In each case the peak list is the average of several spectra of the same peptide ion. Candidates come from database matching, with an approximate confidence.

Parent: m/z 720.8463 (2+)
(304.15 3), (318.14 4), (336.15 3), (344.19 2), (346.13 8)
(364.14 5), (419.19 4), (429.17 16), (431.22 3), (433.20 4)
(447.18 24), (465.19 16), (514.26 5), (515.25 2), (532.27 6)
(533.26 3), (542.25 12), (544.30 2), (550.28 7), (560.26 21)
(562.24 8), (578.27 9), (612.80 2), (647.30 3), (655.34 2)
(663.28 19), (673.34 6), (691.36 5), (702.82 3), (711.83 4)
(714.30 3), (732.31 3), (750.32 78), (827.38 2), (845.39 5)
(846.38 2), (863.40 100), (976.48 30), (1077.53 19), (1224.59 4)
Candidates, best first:
  ESFTILSTEEER, 99%
Formula: C61H97N15O25
Cleavages seen: 9 of 11
Residues the ladder does not order: E1-S2, E11-R12
Peak labels:
mz,ion
304.15,y(2)
336.15,a(3)
346.13,b(3)-H2O
364.14,b(3)
433.20,y(3)
447.18,b(4)-H2O
465.19,b(4)
550.28,a(5)
560.26,b(5)-H2O
562.24,y(4)
578.27,b(5)
612.80,y(10)++
647.30,y(11)-H2O++
663.28,y(5)
673.34,b(6)-H2O
691.36,b(6)
711.83,precursor-H2O++
732.31,y(6)-H2O
750.32,y(6)
845.39,y(7)-H2O
846.38,y(7)-NH3
863.40,y(7)
976.48,y(8)
1077.53,y(9)
1224.59,y(10)

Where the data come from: Taxon: Zea mays. Fragmentation was done with CID.